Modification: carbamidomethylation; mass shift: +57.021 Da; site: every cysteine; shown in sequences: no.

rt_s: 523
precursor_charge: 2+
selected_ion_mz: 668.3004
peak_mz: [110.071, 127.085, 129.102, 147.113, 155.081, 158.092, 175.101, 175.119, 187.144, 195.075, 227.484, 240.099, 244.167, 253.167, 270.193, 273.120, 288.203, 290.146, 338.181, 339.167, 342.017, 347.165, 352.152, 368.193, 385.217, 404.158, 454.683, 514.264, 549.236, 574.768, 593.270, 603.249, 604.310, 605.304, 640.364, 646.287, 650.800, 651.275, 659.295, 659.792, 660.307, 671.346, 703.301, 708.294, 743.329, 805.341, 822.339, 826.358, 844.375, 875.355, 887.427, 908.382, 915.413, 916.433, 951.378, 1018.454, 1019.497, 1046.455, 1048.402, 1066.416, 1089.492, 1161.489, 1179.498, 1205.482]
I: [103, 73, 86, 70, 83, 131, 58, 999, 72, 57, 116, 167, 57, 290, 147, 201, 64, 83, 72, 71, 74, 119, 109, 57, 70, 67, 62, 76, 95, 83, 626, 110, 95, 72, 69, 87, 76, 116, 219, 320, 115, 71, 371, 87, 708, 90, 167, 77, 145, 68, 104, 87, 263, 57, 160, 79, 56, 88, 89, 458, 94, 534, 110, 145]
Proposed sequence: IRDENDTAMDR
Match confidence: 0.99
Modified residues: none
Calculated mass: 1334.5885 Da
Precursor error: -1.7 ppm
Intensity explained: 65%
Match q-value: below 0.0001
Protein match: Caspase-1 (CASP1, A0A3Q1MFA5)
Order not shown by the fragments: I1-R2
Explained peaks: y1 (175.119), b6 (743.329), y5 (593.270), b10 (1161.489), y9 (1066.416), precursor-NH3²⁺ (659.792), b2-NH3 (253.167), b8 (915.413), precursor-H2O²⁺ (659.295), y2-NH3 (273.120), y7 (822.339), y8 (951.378), b2 (270.193), b7 (844.375), y10-NH3 (1205.482), y1-NH3 (158.092), y10-NH3²⁺ (603.249), y9-H2O (1048.402), b9 (1046.455), y6 (708.294), y2 (290.146), a9 (1018.454), b7-H2O (826.358), b4 (514.264), b3 (385.217), y3-NH3 (404.158), b3-NH3 (368.193)

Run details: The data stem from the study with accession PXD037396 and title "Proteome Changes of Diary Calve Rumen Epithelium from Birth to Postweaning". Sample: Bos taurus. Proteolysis: trypsin. Acquired on Q Exactive HF with HCD.